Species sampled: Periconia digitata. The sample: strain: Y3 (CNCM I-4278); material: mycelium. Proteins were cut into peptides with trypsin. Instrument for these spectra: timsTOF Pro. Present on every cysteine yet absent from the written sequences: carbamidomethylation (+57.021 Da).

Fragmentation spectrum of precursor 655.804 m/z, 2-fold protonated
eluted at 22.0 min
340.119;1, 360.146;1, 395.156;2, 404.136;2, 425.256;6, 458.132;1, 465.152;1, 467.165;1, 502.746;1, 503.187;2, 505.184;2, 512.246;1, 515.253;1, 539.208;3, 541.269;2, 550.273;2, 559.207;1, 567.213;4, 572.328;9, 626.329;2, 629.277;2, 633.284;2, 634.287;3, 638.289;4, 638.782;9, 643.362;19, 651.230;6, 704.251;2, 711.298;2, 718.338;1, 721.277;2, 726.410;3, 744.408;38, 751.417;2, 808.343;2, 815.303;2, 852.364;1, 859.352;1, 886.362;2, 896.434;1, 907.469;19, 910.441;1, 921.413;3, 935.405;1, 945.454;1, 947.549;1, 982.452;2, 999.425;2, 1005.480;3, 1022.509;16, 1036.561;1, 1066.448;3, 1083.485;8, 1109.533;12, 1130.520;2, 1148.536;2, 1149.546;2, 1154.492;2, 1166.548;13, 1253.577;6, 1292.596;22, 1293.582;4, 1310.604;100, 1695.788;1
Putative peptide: GSGSDYTAFLHR
Reliability: 0.99
Modified residues: none
Formula: C57H83N17O19
Calculated mass: 1309.6051 Da
Explained intensity: 70%
Backbone bonds with an ion: 10 of 11
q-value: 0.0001
Protein match: Uncharacterized protein (PDIGIT_LOCUS12450, A0A9W4UQT6)
Specificity: one end was not made by the enzyme
Ions assigned:
* 404.14 = b5
* 425.26 = y3
* 502.75 = y8-H2O++
* 539.21 = a6
* 567.21 = b6
* 572.33 = y4
* 626.33 = y5-NH3
* 643.36 = y5
* 721.28 = b8-H2O
* 726.41 = y6-H2O
* 744.41 = y6
* 886.36 = b9
* 907.47 = y7
* 999.43 = b10
* 1005.48 = y8-NH3
* 1022.51 = y8
* 1109.53 = y9
* 1148.54 = y10-H2O
* 1149.55 = y10-NH3
* 1166.55 = y10
* 1253.58 = y11
* 1310.60 = parent